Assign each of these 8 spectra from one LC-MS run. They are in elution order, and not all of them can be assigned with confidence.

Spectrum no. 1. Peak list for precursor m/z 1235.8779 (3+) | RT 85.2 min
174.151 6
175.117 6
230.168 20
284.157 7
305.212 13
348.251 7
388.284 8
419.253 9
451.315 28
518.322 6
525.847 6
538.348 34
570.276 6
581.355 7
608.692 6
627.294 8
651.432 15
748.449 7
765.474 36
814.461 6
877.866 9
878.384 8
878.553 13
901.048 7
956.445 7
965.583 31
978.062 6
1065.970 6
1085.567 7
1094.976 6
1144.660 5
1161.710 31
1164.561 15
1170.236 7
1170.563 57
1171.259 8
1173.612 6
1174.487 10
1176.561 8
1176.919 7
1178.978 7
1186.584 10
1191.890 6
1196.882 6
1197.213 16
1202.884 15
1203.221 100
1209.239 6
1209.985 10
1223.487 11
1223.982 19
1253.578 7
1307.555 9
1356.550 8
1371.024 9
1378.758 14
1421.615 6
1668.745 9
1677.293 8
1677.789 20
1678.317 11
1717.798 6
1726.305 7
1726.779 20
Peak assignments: 451.315 y1 +K[TMTpro], 538.348 y2 +S, 651.432 y3 +L, 765.474 y4 +N, 878.553 y5 +I, 965.583 y6 +S, 1161.710 y8 +PV, 581.355 y8 2+, 1378.758 y10 +GC[Carbamidomethyl], 419.253 b1 +[TMTpro]-N, 518.322 b2 +V, 956.445 b5 +RS[Phospho]D, 748.449 y4-NH3, 1253.578 b8-H3PO4, 627.294 b8-H3PO4 2+, 877.866 b12-H3PO4 2+, 1223.487 b18-H3PO4 2+, 1202.884 p-H3PO4 3+, 284.157 PVS internal, 305.212 whole tag, 1203.221 p-H3PO4 3+ M+1, 1223.982 b18-H3PO4 2+ M+1
Peptide: [TMTpro]-NVRS[Phospho]DIS[Phospho]DQEEDEESEGC[Carbamidomethyl]PVSINLSK[TMTpro] picked at isotope +1 [probable]
Matched intensity: 51%
Protein: Pericentriolar material 1 protein (PCM1, Q15154)
Location: 1762-1787
Taxon: Homo sapiens

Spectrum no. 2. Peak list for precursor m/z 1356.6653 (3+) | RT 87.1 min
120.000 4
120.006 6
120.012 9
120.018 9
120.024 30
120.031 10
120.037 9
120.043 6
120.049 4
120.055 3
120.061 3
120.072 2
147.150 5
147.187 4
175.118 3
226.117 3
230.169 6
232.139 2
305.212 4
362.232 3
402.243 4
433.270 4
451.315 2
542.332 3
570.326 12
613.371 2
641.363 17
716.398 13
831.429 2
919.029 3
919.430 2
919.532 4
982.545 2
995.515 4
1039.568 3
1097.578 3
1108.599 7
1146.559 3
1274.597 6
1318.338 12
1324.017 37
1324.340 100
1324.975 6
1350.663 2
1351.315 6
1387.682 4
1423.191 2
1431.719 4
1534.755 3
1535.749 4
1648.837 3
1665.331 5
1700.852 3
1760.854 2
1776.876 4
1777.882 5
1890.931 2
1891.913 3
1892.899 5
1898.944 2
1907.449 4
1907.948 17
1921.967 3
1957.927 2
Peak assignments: 175.118 y1 +R, 232.139 y2 +G, 402.243 y4 +GL, 716.398 y7 +SVQ, 831.429 y8 +D, 1274.597 y13, 1387.682 y14 +L, 1534.755 y15 +F, 1776.876 y17 +EL, 1891.913 y18 +D, 362.232 b1 +[TMTpro]-G, 433.270 b2 +A, 570.326 b3 +H, 641.363 b4 +A, 995.515 b7 +PQE, 1108.599 b8 +L, 919.029 b12 2+, 1039.568 b15-H3PO4 2+, 542.332 a3, 613.371 a4, 1350.663 p-NH3 3+, 305.212 whole tag, 919.532 b12 2+ M+1, 1535.749 y15 M+1, 1777.882 y17 M+1
Peptide: [TMTpro]-GAHAPQELPQAK[TMTpro]GS[Phospho]DDELFLGGSNQDSVQGLGR picked at isotope +1 [likely]; else [TMTpro]-GAHAPQELPQ[Deamidated]AK[TMTpro]GS[Phospho]DDELFLGGSNQDSVQGLGR [unlikely]
Deamidation and a 13C precursor both add about 1 Da.
Protein: Hypermethylated in cancer 2 protein (HIC2, Q96JB3)
Location: 184-216
Taxon: Homo sapiens

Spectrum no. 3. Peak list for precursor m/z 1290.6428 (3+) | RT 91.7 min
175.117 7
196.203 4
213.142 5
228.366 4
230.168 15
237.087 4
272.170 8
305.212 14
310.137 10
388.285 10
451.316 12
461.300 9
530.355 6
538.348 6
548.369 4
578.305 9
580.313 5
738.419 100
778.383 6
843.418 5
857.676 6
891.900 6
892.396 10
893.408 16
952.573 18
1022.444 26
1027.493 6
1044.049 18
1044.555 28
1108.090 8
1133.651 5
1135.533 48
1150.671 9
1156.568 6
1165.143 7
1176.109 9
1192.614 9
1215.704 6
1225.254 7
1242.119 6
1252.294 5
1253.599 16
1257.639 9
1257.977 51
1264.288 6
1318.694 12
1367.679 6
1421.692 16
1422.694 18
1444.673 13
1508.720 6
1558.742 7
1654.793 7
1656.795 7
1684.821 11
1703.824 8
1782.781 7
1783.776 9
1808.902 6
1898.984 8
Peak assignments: 175.117 y1 +R, 272.170 y2 +P, 738.419 y7, 1253.599 y12, 1421.692 y14 +PA, 1782.781 y17 +PPS[Phospho], 891.900 y17 2+, 1367.679 y23 2+, 1703.824 y29 2+, 578.305 b3 +[TMTpro]-SAD, 778.383 b5 +EA, 893.408 b6 +D, 1022.444 b7 +E, 1135.533 b8 +L, 1444.673 b11 +PPD, 1654.793 b13 +LP, 1044.049 b14 2+ +K[TMTpro], 1508.720 b23 2+, 1684.821 y17-H3PO4, 1318.694 y23-H3PO4 2+, 1257.639 p-H3PO4 3+, 310.137 PPD internal, 530.355 PK[TMTpro] internal, 952.573 PPDLPK[TMTpro] internal, 305.212 whole tag, 892.396 y17 2+ M+1, 1044.555 b14 2+ M+1, 1257.977 p-H3PO4 3+ M+1, 1422.694 y14 M+1, 1783.776 y17 M+1
Peptide: [TMTpro]-SADEADELPPDLPK[TMTpro]PPS[Phospho]PAPSSEDPGLAQPR picked at isotope +1 [confident]
Matched intensity: 72%
Protein: Bromo adjacent homology domain-containing 1 protein (BAHD1, Q8TBE0)
Location: 85-115
Taxon: Homo sapiens

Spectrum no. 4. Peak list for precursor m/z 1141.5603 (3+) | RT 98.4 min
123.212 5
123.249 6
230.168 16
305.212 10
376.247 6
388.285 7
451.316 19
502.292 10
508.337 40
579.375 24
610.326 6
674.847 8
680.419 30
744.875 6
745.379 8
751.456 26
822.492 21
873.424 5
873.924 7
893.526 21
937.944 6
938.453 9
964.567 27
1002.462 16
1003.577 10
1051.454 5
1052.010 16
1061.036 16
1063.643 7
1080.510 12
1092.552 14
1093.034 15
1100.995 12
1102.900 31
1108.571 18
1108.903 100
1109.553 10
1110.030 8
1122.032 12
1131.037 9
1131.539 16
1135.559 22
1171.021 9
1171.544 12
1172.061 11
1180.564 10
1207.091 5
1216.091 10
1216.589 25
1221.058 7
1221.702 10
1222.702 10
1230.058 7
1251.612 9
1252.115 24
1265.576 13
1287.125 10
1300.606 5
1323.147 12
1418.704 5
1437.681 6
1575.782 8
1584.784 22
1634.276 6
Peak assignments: 451.316 y1 +K[TMTpro], 508.337 y2 +G, 579.375 y3 +A, 680.419 y4 +T, 751.456 y5 +A, 822.492 y6 +A, 893.526 y7 +A, 964.567 y8 +A, 1063.643 y9 +V, 1221.702 y11 +GT, 376.247 b1 +[TMTpro]-A, 1003.577 b7, 502.292 b7 2+, 610.326 b9 2+ +SE, 674.847 b10 2+ +E, 1051.454 b17 2+, 1100.995 b18 2+ +V, 1300.606 b23 2+, 744.875 b12-H3PO4 2+, 873.424 b15-H3PO4 2+, 937.944 b16-H3PO4 2+, 1002.462 b17-H3PO4 2+, 1052.010 b18-H3PO4 2+, 1080.510 b19-H3PO4 2+, 1131.037 b20-H3PO4 2+, 1171.021 b20-H2O 2+, 1180.564 b21-H3PO4 2+, 1221.058 b21-NH3 2+, 1216.091 b22-H3PO4 2+, 1251.612 b23-H3PO4 2+, 1287.125 b24-H3PO4 2+, 1108.571 p-H3PO4 3+, 1135.559 p-NH3 3+, 305.212 whole tag, 745.379 b12-H3PO4 2+ M+1, 873.924 b15-H3PO4 2+ M+1, 938.453 b16-H3PO4 2+ M+1, 1108.903 p-H3PO4 3+ M+1, 1131.539 b20-H3PO4 2+ M+1, 1216.589 b22-H3PO4 2+ M+1, 1222.702 y11 M+1, 1252.115 b23-H3PO4 2+ M+1
Peptide: [TMTpro]-AISVRGDSEEAS[Phospho]GAEEEVGTVAAAATAGK[TMTpro] picked at isotope +1 [confident]
Matched intensity: 73%
Protein: Sal-like protein 2 (SALL2, Q9Y467)
Location: 795-823
Taxon: Homo sapiens

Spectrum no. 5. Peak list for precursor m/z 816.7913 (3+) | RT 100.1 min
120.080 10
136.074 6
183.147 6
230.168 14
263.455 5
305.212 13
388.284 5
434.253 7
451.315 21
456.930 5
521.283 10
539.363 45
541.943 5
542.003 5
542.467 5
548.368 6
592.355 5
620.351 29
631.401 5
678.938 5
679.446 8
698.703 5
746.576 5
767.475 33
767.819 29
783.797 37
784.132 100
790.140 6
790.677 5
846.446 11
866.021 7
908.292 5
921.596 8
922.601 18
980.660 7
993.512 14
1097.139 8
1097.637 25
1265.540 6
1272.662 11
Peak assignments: 451.315 y1 +K[TMTpro], 980.660 y3 +PK[TMTpro], 539.363 y4 2+ +P, 434.253 b1 +[TMTpro]-E, 521.283 b2 +S, 620.351 b3 +V, 846.446 b5 +PE, 993.512 b6 +F, 678.938 y7-H3PO4 2+, 1272.662 b9-H3PO4, 592.355 a3, 783.797 p-H3PO4 3+, 120.080 imm F, 305.212 whole tag, 679.446 y7-H3PO4 2+ M+1, 784.132 p-H3PO4 3+ M+1
Peptide: [TMTpro]-ESVPEFPLS[Phospho]PPK[TMTpro]K[TMTpro] picked at isotope +1 [confident]
Matched intensity: 60%

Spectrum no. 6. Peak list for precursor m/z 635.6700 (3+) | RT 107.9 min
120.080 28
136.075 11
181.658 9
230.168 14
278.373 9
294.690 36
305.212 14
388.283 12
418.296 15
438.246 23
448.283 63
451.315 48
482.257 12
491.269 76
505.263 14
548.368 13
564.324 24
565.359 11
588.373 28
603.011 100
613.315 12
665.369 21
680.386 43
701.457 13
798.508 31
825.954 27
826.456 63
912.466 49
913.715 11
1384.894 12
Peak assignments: 451.315 y1 +K[TMTpro], 588.373 y2 +H, 294.690 y2 2+, 701.457 y3 +L, 798.508 y4 +P, 448.283 y5 2+ +P, 613.315 y7 2+ +YS[Phospho], 418.296 b1 +[TMTpro]-L, 565.359 b2 +F, 680.386 b3 +D, 564.324 y7-H3PO4 2+, 912.466 b5-H3PO4, 603.011 p-H3PO4 3+, 120.080 imm F, 136.075 imm Y, 305.212 whole tag
Peptide: [TMTpro]-LFDYS[Phospho]PPLHK[TMTpro] [confident]
Matched intensity: 62%
Peptide ends: one end was not made by the enzyme

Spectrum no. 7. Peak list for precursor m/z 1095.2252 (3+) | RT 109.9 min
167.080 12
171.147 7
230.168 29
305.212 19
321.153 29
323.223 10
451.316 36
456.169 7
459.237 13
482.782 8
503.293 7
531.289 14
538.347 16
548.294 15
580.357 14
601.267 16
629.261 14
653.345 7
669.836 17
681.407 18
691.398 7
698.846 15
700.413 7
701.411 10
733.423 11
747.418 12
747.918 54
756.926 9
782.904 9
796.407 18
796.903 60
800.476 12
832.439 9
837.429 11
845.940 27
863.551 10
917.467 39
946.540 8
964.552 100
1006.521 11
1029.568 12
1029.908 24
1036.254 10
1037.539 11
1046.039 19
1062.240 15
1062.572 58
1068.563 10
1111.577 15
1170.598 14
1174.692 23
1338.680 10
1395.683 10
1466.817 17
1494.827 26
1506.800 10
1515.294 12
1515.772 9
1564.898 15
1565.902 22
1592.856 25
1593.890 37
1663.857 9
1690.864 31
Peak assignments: 451.316 y1 +K[TMTpro], 580.357 y2 +E, 681.407 y3 +T, 964.552 y6 +PSV, 482.782 y6 2+, 1174.692 y8 +PI, 796.903 y12 2+, 1029.568 y17 2+, 548.294 b2 +[TMTpro]-QD, 1338.680 b9, 669.836 b9 2+, 1395.683 b10 +G, 796.407 b12 2+ +PV, 1690.864 b13 +V, 845.940 b13 2+, 946.540 y6-H2O, 1494.827 y12-H3PO4, 747.918 y12-H3PO4 2+, 1593.890 y13-H3PO4, 917.467 b6-H3PO4, 459.237 b6-H3PO4 2+, 747.418 b12-H3PO4 2+, 837.429 b13-NH3 2+, 1062.240 p-H3PO4 3+, 629.261 PGPS[Phospho]PI internal, 305.212 whole tag, 1062.572 p-H3PO4 3+ M+1
Peptide: [TMTpro]-QDSRGS[Phospho]PLLGPVVPGPS[Phospho]PIPSVTEK[TMTpro] picked at isotope +1 [probable]; else [TMTpro]-QDS[Phospho]RGSPLLGPVVPGPS[Phospho]PIPSVTEK[TMTpro] picked at isotope +1 [unlikely]
Too few site-determining ions to place the modification firmly.
Matched intensity: 59%
Protein: Centromere protein F (CENPF, P49454)
Location: 2895-2919
Taxon: Homo sapiens

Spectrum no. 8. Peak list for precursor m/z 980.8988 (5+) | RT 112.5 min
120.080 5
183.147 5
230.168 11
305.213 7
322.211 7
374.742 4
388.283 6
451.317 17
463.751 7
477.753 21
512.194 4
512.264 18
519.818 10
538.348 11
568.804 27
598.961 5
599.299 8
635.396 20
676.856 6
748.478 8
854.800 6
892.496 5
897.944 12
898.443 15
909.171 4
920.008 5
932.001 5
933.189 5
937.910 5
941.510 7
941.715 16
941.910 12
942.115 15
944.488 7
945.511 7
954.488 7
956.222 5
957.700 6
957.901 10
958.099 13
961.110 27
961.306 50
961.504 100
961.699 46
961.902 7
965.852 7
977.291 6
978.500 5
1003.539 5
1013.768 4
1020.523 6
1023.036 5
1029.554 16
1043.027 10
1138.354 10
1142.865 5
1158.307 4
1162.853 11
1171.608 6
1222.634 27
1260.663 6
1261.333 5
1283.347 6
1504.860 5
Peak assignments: 451.317 y1 +K[TMTpro], 538.348 y2 +S, 635.396 y3 +P, 892.496 y5 +QE, 1029.554 y6 +H, 676.856 y9 2+ +SHV, 897.944 y13 2+, 598.961 y13 3+, 954.488 y14 2+ +L, 1222.634 y31 3+, 477.753 b5 2+, 322.211 b3-H3PO4 2+, 512.264 b6-H3PO4 2+, 568.804 b7-H3PO4 2+, 961.110 p-H3PO4 5+, 977.291 p-NH3 5+, 305.213 whole tag, 599.299 y13 3+ M+1, 898.443 y13 2+ M+1, 961.306 p-H3PO4 5+ M+1, 961.504 p-H3PO4 5+ M+2, 961.699 p-H3PO4 5+ M+3
Peptide: [TMTpro]-RLS[Phospho]NVS[Phospho]LPGPGLSVPRPLQPEYVALPSEESHVHQEPSK[TMTpro] picked at isotope +1 [probable]
Matched intensity: 61%
Protein: Serine/threonine-protein kinase D3 (PRKD3, O94806)
Location: 211-248
Taxon: Homo sapiens

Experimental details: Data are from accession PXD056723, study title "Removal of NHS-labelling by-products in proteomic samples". The study's record names Homo sapiens and Bos taurus. Experimental condition: strain: Expi293; material: cell line tryptic peptides; treatment: pooled quench conditions; extract: phosphopeptide enriched (Zr IMAC); pooled channels: Tris, hydroxylamine, methylamine quench. The proteins underwent trypsin digestion. Precursors were fragmented using HCD; instrument: Orbitrap Ascend.